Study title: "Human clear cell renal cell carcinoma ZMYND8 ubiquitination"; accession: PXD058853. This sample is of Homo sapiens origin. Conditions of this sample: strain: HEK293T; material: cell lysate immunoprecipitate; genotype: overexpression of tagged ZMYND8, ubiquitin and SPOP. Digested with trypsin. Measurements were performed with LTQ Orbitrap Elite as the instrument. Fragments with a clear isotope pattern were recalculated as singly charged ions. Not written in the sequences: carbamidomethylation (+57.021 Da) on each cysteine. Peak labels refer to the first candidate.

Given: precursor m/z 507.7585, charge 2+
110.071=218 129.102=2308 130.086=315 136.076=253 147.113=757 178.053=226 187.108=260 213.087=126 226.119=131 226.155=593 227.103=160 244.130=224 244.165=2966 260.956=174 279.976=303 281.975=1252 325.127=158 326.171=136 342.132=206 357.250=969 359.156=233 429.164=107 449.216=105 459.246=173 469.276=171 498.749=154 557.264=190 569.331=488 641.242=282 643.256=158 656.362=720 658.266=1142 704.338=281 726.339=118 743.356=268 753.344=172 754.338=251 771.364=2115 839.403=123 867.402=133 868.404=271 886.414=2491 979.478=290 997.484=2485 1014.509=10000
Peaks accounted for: 1014.509 prec, 244.165 y2, 886.414 y8, 129.102 y1-18, 658.266 b6, 357.250 y3, 147.113 y1, 656.362 y6, 226.155 y2-18, 569.331 y5, 130.086 y1-17, 641.242 b6-17, 868.404 b8, 359.156 b3, 244.130 b2, 342.132 b3-17, 753.344 b7-18, 227.103 b2-17, 498.749 prec-18^2, 326.171 PDL internal, 226.119 b2-18, 213.087 PD internal, 429.164 b4-17
Proposed sequence: KDDSPDLPK [high]
PTMs: none; Chemical formula: C43H71N11O17; Precursor error: -0.5 ppm; Matched intensity: 72%; Bond coverage: 7 of 8; From protein: Albumin (ALB, P02769); Species: Bos taurus; Observed mass: 1013.502 Da